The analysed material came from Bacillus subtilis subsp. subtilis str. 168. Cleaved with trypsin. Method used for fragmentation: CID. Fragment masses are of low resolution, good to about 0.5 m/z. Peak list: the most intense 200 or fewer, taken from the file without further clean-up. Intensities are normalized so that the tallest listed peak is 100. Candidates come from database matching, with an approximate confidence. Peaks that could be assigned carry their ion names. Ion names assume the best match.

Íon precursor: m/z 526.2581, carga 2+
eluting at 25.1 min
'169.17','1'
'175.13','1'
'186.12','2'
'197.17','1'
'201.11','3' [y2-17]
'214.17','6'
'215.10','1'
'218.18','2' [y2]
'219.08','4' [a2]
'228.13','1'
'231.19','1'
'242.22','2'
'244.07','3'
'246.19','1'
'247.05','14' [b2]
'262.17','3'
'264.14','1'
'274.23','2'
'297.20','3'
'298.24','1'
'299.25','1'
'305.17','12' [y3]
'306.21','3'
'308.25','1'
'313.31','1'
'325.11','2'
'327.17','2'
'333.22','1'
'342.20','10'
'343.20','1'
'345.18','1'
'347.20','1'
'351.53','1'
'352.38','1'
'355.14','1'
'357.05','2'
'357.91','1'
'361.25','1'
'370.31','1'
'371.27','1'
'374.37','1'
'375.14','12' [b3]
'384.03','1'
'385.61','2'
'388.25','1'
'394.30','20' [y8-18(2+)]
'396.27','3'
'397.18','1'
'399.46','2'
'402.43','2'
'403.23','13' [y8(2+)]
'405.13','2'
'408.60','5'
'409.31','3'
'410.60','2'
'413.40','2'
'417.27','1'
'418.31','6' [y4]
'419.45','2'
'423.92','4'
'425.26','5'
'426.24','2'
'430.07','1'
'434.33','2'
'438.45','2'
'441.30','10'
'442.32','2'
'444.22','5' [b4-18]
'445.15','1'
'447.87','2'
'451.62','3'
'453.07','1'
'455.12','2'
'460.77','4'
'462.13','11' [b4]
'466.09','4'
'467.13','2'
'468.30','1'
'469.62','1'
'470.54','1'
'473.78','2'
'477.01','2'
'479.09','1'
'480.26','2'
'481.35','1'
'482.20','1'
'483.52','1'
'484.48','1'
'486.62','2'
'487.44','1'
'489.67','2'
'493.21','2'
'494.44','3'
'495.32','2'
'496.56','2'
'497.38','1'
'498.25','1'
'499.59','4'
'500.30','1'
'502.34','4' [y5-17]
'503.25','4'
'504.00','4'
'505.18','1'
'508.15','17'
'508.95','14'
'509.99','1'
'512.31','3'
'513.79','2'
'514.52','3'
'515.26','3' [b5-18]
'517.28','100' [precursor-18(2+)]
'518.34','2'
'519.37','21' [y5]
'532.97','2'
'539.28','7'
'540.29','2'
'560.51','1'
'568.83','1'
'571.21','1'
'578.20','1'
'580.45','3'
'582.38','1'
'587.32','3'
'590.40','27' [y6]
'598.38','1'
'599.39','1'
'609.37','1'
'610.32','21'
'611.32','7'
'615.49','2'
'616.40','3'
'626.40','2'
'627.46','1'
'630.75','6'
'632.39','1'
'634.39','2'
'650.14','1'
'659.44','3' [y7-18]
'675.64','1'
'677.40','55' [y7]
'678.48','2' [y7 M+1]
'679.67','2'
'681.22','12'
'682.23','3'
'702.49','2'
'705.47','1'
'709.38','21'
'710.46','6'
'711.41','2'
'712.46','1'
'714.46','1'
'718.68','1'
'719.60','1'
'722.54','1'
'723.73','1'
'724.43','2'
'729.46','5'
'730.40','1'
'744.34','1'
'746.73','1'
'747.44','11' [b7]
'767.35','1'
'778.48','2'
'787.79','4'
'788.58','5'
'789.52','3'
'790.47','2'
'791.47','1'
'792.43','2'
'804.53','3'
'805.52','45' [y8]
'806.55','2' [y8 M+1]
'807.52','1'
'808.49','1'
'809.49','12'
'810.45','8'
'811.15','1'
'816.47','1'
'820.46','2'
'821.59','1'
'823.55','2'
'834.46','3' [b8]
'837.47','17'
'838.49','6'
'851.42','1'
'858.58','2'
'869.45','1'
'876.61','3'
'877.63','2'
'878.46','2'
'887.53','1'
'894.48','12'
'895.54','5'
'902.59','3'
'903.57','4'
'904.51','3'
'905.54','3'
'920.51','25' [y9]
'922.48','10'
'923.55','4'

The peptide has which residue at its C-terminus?
That is lysine (K).

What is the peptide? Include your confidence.
MDQSATLSAK (99%)